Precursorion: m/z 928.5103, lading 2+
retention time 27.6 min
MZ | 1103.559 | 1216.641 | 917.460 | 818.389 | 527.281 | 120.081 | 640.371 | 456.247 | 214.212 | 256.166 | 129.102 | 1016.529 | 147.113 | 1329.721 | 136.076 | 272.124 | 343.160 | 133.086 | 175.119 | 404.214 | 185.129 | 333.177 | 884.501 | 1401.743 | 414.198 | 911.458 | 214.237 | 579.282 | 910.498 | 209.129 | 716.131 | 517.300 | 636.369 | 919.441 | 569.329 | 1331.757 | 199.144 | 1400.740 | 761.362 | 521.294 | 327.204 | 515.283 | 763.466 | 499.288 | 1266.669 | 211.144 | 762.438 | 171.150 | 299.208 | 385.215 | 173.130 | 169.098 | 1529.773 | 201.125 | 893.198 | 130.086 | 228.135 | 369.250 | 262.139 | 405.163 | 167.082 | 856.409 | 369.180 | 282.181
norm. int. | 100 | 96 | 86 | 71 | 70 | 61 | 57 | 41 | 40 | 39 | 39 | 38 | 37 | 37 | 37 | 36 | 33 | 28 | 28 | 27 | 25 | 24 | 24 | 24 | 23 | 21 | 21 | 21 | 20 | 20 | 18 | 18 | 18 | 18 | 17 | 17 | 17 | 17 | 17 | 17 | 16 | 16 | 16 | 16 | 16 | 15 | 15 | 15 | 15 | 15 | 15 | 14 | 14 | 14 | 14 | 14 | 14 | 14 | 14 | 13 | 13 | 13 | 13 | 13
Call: LAAAEAILSVVGDELAADK, probable, 90%
Modifications: none
Chemical formula: C81H138N20O29
Calculated mass: 1854.9939 Da
Mass error: +6.6 ppm
Share of listed intensity explained: 59%
Measured neutral mass: 1855.006 Da
Fragment assignments: 129.102 [y1-H2O+]; 130.086 [y1-NH3+]; 147.113 [y1+]; 171.150 [internal-VV-CO]; 173.130 [internal-LS-CO]; 185.129 [b2+]; 199.144 [internal-VV]; 201.125 [internal-LS]; 256.166 [b3+]; 262.139 [y2+]; 272.124 [internal-AAE]; 299.208 [a4+]; 327.204 [b4+]; 333.177 [y3+]; 343.160 [internal-AAAE]; 404.214 [y4+]; 456.247 [b5+]; 499.288 [y5-H2O+]; 517.300 [y5+]; 527.281 [b6+]; 640.371 [b7+]; 761.362 [y7+]; 818.389 [y8+]; 917.460 [y9+]; 1016.529 [y10+]; 1103.559 [y11+]; 1216.641 [y12+]; 1329.721 [y13+]

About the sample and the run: Digested with trypsin. The peptide ions were fragmented by HCD; the mass spectrometer was Q Exactive HF.